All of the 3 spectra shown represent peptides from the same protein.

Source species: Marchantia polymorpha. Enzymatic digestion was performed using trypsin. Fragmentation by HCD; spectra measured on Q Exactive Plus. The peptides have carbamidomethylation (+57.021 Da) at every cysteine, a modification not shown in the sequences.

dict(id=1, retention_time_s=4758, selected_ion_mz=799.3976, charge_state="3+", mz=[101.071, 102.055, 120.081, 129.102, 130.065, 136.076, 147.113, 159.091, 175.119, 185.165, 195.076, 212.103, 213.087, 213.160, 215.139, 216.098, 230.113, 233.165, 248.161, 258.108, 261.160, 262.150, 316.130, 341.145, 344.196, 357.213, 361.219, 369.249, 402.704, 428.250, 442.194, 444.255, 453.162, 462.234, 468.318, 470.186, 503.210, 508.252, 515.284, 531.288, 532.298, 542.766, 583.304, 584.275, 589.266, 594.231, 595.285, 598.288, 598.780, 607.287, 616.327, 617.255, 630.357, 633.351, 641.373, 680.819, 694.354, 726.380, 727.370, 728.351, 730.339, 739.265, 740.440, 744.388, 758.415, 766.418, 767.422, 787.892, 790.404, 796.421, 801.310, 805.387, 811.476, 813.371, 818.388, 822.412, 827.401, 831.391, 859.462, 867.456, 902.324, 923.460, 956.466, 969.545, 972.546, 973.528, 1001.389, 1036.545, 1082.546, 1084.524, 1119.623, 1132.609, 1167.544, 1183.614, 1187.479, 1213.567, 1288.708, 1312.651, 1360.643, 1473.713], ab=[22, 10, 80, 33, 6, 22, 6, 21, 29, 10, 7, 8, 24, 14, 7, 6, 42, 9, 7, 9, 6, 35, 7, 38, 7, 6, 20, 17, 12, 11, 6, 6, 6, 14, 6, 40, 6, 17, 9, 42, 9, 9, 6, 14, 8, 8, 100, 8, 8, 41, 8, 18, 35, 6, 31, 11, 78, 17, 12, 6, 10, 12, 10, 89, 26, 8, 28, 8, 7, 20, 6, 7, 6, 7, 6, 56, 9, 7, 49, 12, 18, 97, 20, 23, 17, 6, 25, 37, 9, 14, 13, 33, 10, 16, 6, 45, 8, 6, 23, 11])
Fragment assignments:
- 101.071: Imm-Q
- 102.055: Imm-E
- 120.081: Imm-F
- 175.119: y1
- 212.103: int TQ-H2O
- 213.087: int PD
- 215.139: int LT
- 230.113: int TQ
- 233.165: int FL-CO
- 258.108: int QE
- 261.160: int FL
- 262.150: y2
- 341.145: int QPD
- 344.196: y3-NH3
- 357.213: b3
- 361.219: y3
- 402.704: y7-H2O^2
- 428.250: b4
- 442.194: int TQPD
- 444.255: y4-CH4SO
- 462.234: y8^2
- 470.186: int PDQE
- 508.252: y4
- 515.284: b5
- 531.288: y5-CH4SO
- 542.766: b10^2
- 583.304: y10-H2O^2
- 595.285: y5
- 598.288: b11-H2O^2
- 598.780: b11-NH3^2
- 607.287: b11^2
- 616.327: b6
- 617.255: int PDQEF
- 630.357: y6-CH4SO
- 680.819: b12^2
- 694.354: y6
- 726.380: b7-H2O
- 728.351: b13-H2O^2
- 730.339: int PDQEFL
- 744.388: b7
- 758.415: y7-CH4SO
- 787.892: b14^2
- 805.387: y7-NH3
- 818.388: y14-NH3^2
- 822.412: y7
- 859.462: y8-CH4SO
- 923.460: y8
- 956.466: b9
- 972.546: y9-CH4SO
- 1036.545: y9
- 1084.524: b10
- 1183.614: y10
- 1213.567: b11
- 1312.651: y11
- 1360.643: b12
- 1473.713: b13
Putative peptide: KLDASTQPDQEFLTQVSM[Oxidation]VSR (firm)

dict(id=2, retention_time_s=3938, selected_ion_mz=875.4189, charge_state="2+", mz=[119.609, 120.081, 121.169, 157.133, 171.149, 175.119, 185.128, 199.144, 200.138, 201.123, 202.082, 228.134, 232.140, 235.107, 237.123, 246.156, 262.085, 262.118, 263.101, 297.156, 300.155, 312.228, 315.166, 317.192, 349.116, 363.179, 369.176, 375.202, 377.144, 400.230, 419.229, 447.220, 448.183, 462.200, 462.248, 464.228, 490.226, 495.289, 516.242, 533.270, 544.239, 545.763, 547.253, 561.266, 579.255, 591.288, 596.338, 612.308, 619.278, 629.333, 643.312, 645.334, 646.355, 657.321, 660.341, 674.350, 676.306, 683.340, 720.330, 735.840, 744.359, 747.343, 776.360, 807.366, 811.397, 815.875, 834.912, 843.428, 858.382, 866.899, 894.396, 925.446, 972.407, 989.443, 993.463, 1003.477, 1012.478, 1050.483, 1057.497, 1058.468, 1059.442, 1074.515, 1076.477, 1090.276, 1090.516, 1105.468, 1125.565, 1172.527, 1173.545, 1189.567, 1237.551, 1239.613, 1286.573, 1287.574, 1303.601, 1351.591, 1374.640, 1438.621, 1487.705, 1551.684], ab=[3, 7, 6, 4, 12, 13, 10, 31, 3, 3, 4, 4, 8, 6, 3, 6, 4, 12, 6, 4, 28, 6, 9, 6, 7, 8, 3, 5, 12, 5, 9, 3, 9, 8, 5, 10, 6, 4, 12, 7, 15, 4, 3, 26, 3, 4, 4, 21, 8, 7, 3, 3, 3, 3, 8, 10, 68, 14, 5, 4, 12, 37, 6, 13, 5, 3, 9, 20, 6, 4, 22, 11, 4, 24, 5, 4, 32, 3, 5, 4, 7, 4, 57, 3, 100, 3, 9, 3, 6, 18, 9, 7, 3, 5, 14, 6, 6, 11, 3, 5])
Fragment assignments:
- 120.081: Imm-F
- 157.133: a2
- 175.119: y1
- 185.128: b2
- 200.138: int NL-CO
- 201.123: int LS
- 202.082: int SN
- 228.134: int NL
- 235.107: int DF-CO
- 246.156: y2
- 262.118: int FN
- 263.101: int DF
- 297.156: int QAP
- 300.155: b3
- 315.166: int NLS
- 317.192: y3
- 375.202: int FNL
- 377.144: int DFN
- 400.230: y4-CH4SO
- 419.229: a4
- 447.220: b4
- 448.183: int ADFN
- 464.228: y4
- 490.226: int DFNL
- 533.270: a5
- 544.239: b5-NH3
- 561.266: b5
- 579.255: y5
- 612.308: y6-CH4SO
- 646.355: a6
- 657.321: b6-NH3
- 674.350: b6
- 676.306: y6
- 683.340: y7-CH4SO
- 744.359: b7-NH3
- 747.343: y7
- 858.382: y8-NH3
- 866.899: precursor-NH3^2
- 925.446: y9-CH4SO
- 989.443: y9
- 1003.477: b9
- 1012.478: y10-CH4SO
- 1057.497: b10-NH3
- 1058.468: y10-H2O
- 1059.442: y10-NH3
- 1074.515: b10
- 1076.477: y10
- 1125.565: y11-CH4SO
- 1172.527: y11-NH3
- 1189.567: y11
- 1286.573: y12-NH3
- 1303.601: y12
Putative peptide: IADFNLSNQAPDM[Oxidation]AAR (firm)

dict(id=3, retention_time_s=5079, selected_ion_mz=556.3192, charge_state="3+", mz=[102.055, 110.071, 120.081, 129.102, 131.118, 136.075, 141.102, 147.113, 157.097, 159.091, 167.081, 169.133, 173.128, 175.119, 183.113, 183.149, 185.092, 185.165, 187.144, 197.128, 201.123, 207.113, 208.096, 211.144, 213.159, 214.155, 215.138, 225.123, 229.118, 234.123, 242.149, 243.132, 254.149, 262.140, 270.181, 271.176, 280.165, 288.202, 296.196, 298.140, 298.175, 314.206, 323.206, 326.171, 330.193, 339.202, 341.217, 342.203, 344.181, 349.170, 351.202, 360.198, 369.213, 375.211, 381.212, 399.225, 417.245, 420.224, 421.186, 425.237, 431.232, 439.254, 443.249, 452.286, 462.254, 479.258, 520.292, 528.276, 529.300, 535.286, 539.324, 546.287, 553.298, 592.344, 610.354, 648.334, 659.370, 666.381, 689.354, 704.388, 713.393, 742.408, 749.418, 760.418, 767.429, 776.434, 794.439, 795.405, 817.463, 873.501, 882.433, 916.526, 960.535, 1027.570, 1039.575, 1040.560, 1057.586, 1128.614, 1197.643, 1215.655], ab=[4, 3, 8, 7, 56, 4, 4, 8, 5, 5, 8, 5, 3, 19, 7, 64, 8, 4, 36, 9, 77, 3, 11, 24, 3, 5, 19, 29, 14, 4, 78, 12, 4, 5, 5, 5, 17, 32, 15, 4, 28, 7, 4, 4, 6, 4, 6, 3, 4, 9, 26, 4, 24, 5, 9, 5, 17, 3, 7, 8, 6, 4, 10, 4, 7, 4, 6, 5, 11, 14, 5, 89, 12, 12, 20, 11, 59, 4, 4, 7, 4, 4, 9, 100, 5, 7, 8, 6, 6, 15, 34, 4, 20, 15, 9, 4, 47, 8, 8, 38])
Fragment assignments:
- 102.055: Imm-E
- 157.097: int PS-CO
- 167.081: int PS-H2O
- 173.128: int IS-CO
- 175.119: y1
- 183.113: int IS-H2O
- 183.149: int PI-CO
- 185.092: int PS
- 187.144: int IT-CO
- 197.128: int IT-H2O
- 201.123: int IS
- 211.144: int PI
- 214.155: a2
- 215.138: int IT
- 225.123: b2-NH3
- 242.149: b2
- 243.132: int IE
- 271.176: y2-NH3
- 280.165: int PIS-H2O
- 288.202: y2
- 298.175: int PIS
- 326.171: int TIE-H2O
- 330.193: y5^2
- 339.202: b3
- 344.181: int TIE
- 369.213: int PISA
- 399.225: int PSIT
- 417.245: y3
- 452.286: b4
- 520.292: y9-H2O^2
- 528.276: y4-H2O
- 529.300: y9^2
- 546.287: y4
- 553.298: int PISAPS
- 592.344: b6-H2O
- 610.354: b6
- 659.370: y5
- 704.388: y13-H2O^2
- 713.393: y13^2
- 742.408: y6-H2O
- 760.418: y6
- 776.434: b8-H2O
- 794.439: b8
- 873.501: y7
- 960.535: y8
- 1039.575: y9-H2O
- 1040.560: y9-NH3
- 1057.586: y9
- 1128.614: y10
- 1197.643: y11-H2O
- 1215.655: y11
Putative peptide: LQPISAPSITIEELR (firm)
Apparently also in the isolation window: DISFWISDK, charge 2, m/z 555.78; its peaks: y1 147.113, b2 229.118, y2 262.140, y3 349.170, y4 462.254, y5 648.334, y6 795.405, y7 882.433

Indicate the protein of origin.
Protein kinase domain-containing protein (Mp_7g17560, A0AAF6C0T5).

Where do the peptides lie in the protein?
LQPISAPSITIEELR (54-68), KLDASTQPDQEFLTQVSMVSR (103-123), IADFNLSNQAPDMAAR (220-235).

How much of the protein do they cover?
The protein has 369 residues and they cover 52 of them (14%).